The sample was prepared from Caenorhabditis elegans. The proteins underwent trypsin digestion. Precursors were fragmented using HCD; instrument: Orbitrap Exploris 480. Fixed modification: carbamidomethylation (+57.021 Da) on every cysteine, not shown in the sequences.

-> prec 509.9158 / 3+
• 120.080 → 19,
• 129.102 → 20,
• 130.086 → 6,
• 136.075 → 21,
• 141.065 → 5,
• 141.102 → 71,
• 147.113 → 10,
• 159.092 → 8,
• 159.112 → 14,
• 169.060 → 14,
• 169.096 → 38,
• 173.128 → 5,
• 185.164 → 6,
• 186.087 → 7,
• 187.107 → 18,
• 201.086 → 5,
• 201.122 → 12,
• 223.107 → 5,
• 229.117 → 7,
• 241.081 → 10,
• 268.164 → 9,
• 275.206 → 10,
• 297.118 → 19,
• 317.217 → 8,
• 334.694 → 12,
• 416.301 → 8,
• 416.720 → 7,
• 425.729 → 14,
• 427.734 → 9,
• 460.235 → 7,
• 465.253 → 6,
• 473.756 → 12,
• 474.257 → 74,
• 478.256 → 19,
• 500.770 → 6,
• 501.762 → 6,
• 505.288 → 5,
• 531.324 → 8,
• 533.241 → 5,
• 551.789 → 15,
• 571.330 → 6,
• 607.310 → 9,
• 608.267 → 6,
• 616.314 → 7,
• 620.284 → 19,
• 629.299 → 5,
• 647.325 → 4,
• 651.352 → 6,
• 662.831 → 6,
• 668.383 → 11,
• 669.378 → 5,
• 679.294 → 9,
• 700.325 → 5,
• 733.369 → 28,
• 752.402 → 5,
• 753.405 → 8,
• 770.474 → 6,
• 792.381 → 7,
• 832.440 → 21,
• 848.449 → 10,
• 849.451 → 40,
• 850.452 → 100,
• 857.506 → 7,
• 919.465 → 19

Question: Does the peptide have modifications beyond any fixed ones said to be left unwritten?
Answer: Yes, specifically cyclisation to pyroglutamate on the N-terminus.

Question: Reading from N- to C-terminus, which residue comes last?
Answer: K, lysine.

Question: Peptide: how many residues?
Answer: Length: 12 residues.

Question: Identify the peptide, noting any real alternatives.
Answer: (-17.03)-QGQEFTWHDLRK
Probability correct: 0.99
Other candidates: none close

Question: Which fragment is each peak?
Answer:
120.08: F immonium
129.10: y1-H2O
130.09: y1-NH3
141.07: a2
147.11: y1
159.09: W immonium
169.06: b2
297.12: b3
334.69: y5^2
416.30: y3
427.73: y6^2
478.26: y7^2
531.32: y4
551.79: y8^2
607.31: y9-H2O^2
616.31: y9^2
651.35: y5-NH3
668.38: y5